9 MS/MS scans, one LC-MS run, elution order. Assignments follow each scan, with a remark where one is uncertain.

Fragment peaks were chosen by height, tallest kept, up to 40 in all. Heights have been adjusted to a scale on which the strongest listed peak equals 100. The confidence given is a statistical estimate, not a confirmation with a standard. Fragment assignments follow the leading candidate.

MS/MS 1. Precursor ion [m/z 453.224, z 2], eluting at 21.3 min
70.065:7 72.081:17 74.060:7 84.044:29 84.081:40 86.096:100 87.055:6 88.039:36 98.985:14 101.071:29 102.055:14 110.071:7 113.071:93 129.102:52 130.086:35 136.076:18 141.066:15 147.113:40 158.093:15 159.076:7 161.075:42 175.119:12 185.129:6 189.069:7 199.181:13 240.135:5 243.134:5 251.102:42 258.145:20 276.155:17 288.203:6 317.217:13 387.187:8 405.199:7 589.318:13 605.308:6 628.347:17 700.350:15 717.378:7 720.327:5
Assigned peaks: 147.113 is y1; 276.155 is y2; 405.199 is y3; 589.318 is y5; 717.378 is y6; 189.069 is b2; 129.102 is y1-H2O; 130.086 is y1-NH3; 258.145 is y2-H2O; 387.187 is y3-H2O; 700.350 is y6-NH3; 161.075 is a2; 84.044 is imm E-H2O; 84.081 is imm K-NH3; 86.096 is imm L/I; 101.071 is imm Q; 102.055 is imm E
Sequence: GMQALEEK
Confidence: 90%

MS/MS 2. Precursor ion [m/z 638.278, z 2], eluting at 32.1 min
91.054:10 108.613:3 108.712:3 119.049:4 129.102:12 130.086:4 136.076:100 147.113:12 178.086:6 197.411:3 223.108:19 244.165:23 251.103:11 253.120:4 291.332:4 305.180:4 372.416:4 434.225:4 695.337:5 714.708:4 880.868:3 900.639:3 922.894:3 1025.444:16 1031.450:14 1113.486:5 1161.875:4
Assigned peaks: 147.113 is y1; 305.180 is y3; 434.225 is y4; 695.337 is y6; 1025.444 is y9; 251.103 is b2; 129.102 is y1-H2O; 130.086 is y1-NH3; 223.108 is a2; 136.076 is imm Y
Sequence: YSDTNNFESAK
Confidence: 95%

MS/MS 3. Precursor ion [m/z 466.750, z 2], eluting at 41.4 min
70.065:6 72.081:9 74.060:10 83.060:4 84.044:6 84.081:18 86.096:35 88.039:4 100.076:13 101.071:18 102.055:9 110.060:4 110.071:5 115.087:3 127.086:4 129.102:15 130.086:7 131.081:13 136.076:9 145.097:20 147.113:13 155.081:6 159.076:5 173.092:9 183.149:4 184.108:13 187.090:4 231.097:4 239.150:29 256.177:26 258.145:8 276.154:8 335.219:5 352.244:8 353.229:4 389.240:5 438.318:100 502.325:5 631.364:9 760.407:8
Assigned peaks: 147.113 is y1; 276.154 is y2; 389.240 is y3; 502.325 is y4; 631.364 is y5; 760.407 is y6; 173.092 is b2; 129.102 is y1-H2O; 130.086 is y1-NH3; 258.145 is y2-H2O; 155.081 is b2-H2O; 145.097 is a2; 74.060 is imm T; 84.044 is imm E-H2O; 84.081 is imm K-NH3; 86.096 is imm L/I; 102.055 is imm E
Sequence: ATEELLEK
Confidence: 99%

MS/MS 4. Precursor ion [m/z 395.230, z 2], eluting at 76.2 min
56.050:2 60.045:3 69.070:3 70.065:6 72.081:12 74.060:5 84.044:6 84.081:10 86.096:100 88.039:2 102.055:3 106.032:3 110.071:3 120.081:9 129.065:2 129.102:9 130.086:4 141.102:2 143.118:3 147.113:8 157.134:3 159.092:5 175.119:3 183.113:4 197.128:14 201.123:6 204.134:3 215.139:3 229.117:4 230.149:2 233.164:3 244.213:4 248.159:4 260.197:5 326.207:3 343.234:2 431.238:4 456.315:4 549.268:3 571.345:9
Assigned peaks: none
Sequence: unidentified

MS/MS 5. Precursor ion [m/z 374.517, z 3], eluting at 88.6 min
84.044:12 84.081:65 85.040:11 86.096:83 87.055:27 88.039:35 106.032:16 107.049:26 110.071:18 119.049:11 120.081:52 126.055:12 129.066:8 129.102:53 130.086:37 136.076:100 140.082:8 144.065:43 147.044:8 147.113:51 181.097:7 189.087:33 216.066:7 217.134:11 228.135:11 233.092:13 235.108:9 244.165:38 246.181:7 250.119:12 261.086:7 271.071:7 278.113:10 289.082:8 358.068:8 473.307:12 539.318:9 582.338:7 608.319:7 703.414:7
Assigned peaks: 147.113 is y1; 582.338 is y5; 278.113 is b2; 129.102 is y1-H2O; 130.086 is y1-NH3; 261.086 is b2-NH3; 87.055 is a1; 250.119 is a2; 84.081 is imm K-NH3; 86.096 is imm L/I; 88.039 is imm D; 110.071 is imm H; 120.081 is imm F; 136.076 is imm Y
Sequence: NYDFNHALK
Confidence: 50%

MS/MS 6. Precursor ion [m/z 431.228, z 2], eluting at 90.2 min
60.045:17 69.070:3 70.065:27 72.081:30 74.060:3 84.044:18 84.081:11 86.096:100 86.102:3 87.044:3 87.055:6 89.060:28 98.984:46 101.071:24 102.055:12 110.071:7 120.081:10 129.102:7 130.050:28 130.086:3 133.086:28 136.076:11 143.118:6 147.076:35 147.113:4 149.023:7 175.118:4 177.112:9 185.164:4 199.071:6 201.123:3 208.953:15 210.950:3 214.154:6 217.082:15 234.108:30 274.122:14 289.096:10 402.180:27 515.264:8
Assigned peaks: 147.076 is y1; 234.108 is y2; 274.122 is b2; 402.180 is b3; 515.264 is b4; 130.050 is y1-NH3; 217.082 is y2-NH3; 201.123 is int IS; 289.096 is int C(cam)Q; 60.045 is imm S; 84.044 is imm Q-NH3; 86.096 is imm L/I; 101.071 is imm Q
Sequence: LC(cam)QIISQ
Confidence: 70%

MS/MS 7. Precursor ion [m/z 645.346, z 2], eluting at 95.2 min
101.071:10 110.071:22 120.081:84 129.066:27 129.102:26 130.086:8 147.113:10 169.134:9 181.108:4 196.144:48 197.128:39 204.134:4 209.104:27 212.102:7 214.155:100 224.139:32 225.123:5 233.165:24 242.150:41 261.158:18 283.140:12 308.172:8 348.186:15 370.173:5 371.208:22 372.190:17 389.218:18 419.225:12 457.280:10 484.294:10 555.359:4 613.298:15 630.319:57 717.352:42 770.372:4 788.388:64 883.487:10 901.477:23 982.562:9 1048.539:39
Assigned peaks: 147.113 is y1; 261.158 is y2; 348.186 is y3; 419.225 is y4; 630.319 is y6; 717.352 is y7; 788.388 is y8; 901.477 is y9; 1048.539 is y10; 242.150 is b2; 389.218 is b3; 129.102 is y1-H2O; 130.086 is y1-NH3; 613.298 is y6-NH3; 770.372 is y8-H2O; 224.139 is b2-H2O; 225.123 is b2-NH3; 371.208 is b3-H2O; 372.190 is b3-NH3; 484.294 is b4-H2O; 101.071 is a1; 214.155 is a2; 212.102 is int PN; 283.140 is int PNA; 370.173 is int ASPN; 120.081 is imm F
Sequence: QIFIASPNASNK
Confidence: 90%
Alternatives: QIFIASPNANSK - 5%

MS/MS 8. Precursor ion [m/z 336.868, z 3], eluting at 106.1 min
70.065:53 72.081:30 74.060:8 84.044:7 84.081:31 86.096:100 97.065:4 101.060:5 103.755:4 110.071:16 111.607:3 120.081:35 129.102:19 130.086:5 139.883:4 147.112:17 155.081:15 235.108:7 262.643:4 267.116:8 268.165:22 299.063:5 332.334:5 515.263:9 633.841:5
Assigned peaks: none
Sequence: none found

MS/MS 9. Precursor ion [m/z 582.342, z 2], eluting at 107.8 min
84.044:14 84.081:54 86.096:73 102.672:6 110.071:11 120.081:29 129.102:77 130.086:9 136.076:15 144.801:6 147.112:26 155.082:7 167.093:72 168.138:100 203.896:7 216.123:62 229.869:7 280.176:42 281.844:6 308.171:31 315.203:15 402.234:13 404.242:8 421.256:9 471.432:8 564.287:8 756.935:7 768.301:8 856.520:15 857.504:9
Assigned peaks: none
Sequence: no peptide assigned

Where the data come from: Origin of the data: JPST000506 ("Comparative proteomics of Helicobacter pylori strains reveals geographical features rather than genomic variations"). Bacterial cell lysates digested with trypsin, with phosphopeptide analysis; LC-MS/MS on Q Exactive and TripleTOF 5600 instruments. Experimental condition: organism: Helicobacter pylori. Digestion enzyme: trypsin.